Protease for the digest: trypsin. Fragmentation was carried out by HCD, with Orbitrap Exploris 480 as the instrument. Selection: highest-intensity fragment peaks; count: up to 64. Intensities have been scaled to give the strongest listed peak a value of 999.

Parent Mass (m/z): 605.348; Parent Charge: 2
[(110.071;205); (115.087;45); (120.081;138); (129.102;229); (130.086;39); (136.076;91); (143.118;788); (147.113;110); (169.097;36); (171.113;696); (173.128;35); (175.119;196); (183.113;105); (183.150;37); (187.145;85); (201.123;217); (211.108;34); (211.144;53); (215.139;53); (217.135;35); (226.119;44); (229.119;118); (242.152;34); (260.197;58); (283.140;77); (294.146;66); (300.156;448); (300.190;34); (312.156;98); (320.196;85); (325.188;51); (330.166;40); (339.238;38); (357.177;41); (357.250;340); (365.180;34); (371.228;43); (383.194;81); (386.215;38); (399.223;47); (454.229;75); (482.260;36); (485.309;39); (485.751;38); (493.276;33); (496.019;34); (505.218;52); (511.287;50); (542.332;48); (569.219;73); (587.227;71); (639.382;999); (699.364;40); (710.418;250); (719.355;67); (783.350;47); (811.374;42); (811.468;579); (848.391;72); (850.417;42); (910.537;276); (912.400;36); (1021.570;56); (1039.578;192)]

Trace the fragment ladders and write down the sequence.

With m/z 605.348 and charge 2+, the precursor has a neutral mass of 1208.681 Da.

From the C-terminus, the y series, with water plus one proton (19.018) as its origin:
y1 147.113: +128.095 = K
y2 260.197: +113.084 = L/I
y3 357.250: +97.053 = P
y? 485.309: +128.059 = a gap that may be Q, or A + G (this step gives no order)
y? 542.332: +57.023 = G
y? 639.382: +97.050 = P
y? 710.418: +71.036 = A
y? 811.468: +101.050 = T
y? 910.537: +99.069 = V
y? 1039.578: +129.041 = E
End of the y ladder to MH+: 170.11 = a gap that may be A + V, or G + L/I (this step gives no order)

b-ion series, N-terminus onward, starting at 1.007 (a proton):
b2 171.113: +170.106 = a gap that may be A + V, or G + L/I (this step gives no order)
b3 300.156: +129.043 = E
b4 399.223: +99.067 = V

These steps get as far as [gap 170.106]EVTAPG[gap 128.059]PLK, leaving the gaps open. Any L could be I.

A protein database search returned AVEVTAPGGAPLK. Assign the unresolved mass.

170.106 Da is AV, whose residues add up to 170.106.
128.059 Da is GA, whose residues add up to 128.059.
The peptide's calculated mass is 1208.676 Da.

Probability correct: 99%
Matched peaks:
y1-18 129.102
y1-17 130.086
a2 143.118
y1 147.113
internal AP 169.097
b2 171.113
internal VT-28 173.128
internal VT-18 183.113
internal PL-28 183.150
internal VT 201.123
internal VE-18 211.108
internal PL 211.144
internal APG 226.119
internal VE 229.119
y2 260.197
internal APGG 283.140
b3 300.156
internal EVT-18 312.156
y7(2+) 320.196
internal EVT 330.166
y3-18 339.238
y3 357.250
a4 371.228
b4 399.223
b5-18 482.260
y5 485.309
internal PGGAPL 493.276
y11-18(2+) 511.287
y6 542.332
y7 639.382
y8 710.418
y9 811.468
y10 910.537
y11-18 1021.570
y11 1039.578